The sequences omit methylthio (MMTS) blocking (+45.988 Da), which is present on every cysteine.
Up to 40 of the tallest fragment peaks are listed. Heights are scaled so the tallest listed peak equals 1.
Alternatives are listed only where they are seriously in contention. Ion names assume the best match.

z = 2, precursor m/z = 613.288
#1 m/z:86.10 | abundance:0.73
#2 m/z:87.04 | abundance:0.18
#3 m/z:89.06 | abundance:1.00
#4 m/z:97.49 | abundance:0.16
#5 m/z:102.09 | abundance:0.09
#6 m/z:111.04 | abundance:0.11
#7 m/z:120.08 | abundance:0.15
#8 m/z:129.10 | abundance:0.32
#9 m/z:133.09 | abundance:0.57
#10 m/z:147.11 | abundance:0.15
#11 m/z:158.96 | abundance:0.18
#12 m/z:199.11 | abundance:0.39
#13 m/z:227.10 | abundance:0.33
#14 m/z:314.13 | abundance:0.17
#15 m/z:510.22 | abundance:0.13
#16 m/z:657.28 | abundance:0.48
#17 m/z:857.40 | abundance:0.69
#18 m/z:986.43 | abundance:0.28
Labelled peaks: 510.22 [y4], 657.28 [y5], 857.40 [y7], 986.43 [y8], 199.11 [int. PE-28], 227.10 [int. PE], 314.13 [int. PES], 86.10 [imm(L/I)], 120.08 [imm(F)]
Match: AAPESIFSCVR (fairly high)
Chemical formula: C52H84N14O16S2
Intensity explained: 55%
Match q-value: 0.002
Species: Saccharomyces cerevisiae

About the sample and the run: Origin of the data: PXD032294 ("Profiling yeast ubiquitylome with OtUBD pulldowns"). Sample: Saccharomyces cerevisiae. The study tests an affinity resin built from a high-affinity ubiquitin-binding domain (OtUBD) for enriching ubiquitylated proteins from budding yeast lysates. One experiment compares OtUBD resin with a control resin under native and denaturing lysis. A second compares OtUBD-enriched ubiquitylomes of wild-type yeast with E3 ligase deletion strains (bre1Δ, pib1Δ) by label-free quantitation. The digesting enzyme was trypsin. The experiment used Q Exactive as its mass spectrometer.